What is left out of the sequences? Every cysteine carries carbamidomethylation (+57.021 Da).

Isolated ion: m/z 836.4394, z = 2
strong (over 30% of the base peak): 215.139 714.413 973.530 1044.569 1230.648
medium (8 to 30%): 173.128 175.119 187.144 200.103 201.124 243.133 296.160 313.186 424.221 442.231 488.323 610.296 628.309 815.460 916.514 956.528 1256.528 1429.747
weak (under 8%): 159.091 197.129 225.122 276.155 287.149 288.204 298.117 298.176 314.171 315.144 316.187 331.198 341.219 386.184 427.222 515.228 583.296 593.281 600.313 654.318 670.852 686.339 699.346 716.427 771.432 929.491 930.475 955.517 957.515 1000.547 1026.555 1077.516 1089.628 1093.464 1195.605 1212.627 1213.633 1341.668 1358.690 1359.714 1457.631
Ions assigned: 175.119 is y1 | 288.204 is y2 | 488.323 is y4 | 714.413 is y6 | 815.460 is y7 | 916.514 is y8 | 973.530 is y9 | 1044.569 is y10 | 1230.648 is y11 | 1358.690 is y12 | 1429.747 is y13 | 243.133 is b2 | 314.171 is b3 | 442.231 is b4 | 628.309 is b5 | 699.346 is b6 | 955.517 is y9-H2O | 1026.555 is y10-H2O | 1212.627 is y11-H2O | 1213.633 is y11-NH3 | 1341.668 is y12-NH3 | 670.852 is y12-H2O²⁺ | 225.122 is b2-H2O | 296.160 is b3-H2O | 424.221 is b4-H2O | 610.296 is b5-H2O | 215.139 is a2 | 600.313 is a5 | 173.128 is int(TV-CO) | 200.103 is int(AQ) | 201.124 is int(TV) | 287.149 is int(QW-CO) | 313.186 is int(IAQ) | 315.144 is int(QW) | 386.184 is int(AQW) | 427.222 is int(PETV) | 159.091 is imm. W
Sequence: EIAQWAGTTPETVIR
Reliability: 0.99
Modifications: none
Theoretical neutral mass: 1670.8628 Da
Mass error: +0.9 ppm
Share of listed intensity explained: 83%
Cleavages seen: 11 of 14
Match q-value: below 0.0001
Residues whose order the peaks leave open: E1-I2, P10-E11, T12-V13

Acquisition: Sample conditions: organism: Bdellovibrio bacteriovorus; material: cells; extract: whole cell extract; method: Q Exactive, HCD, 120 min gradient. Proteolysis was carried out with trypsin. Fragmented using HCD.